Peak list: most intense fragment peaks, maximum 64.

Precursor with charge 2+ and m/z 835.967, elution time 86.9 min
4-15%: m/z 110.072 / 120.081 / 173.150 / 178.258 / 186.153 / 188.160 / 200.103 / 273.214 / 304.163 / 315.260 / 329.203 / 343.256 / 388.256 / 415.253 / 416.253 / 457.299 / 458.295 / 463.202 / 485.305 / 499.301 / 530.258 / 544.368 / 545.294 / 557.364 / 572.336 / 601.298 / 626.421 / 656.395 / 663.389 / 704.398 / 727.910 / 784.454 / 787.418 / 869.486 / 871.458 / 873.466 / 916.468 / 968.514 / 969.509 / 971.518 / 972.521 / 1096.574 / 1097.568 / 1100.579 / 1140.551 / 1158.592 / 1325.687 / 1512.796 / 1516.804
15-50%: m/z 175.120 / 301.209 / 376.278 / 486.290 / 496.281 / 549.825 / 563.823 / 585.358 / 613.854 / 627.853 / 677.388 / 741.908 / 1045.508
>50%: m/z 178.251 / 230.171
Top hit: [TMT6plex]-WEIEEELHK[TMT6plex] (very high, 99%)
Formula: C71[13C]8H121N15[15N]2O22 | Share of listed intensity explained: 28% | Bond coverage: 7 of 8 | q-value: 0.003 | Protein match: Methylated-DNA--protein-cysteine methyltransferase (Dhaf_1333, B8G271) | Location: 180-188 | Protein's organism: Desulfitobacterium hafniense | Precursor neutral mass: 1669.919 Da | Order taken from the database: I3-E4
Assignments:
- 230.171: intact tag
- 563.823: y7^2+
- 376.278: y1
- 1045.508: b6
- 545.294: b2
- 416.253: b1
- 787.418: b4
- 1158.592: b7
- 916.468: b5
- 626.421: y3
- 110.072: Imm-H
- 388.256: a1

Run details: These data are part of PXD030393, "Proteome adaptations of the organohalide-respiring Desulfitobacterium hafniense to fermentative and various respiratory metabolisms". This sample is of Desulfitobacterium hafniense DCB-2 origin. The sample: strain: DCB-2; material: cells; extract: OFF-Gel peptide fraction; fraction: 02. For digestion, trypsin was used. Acquired on Orbitrap Fusion Lumos with HCD.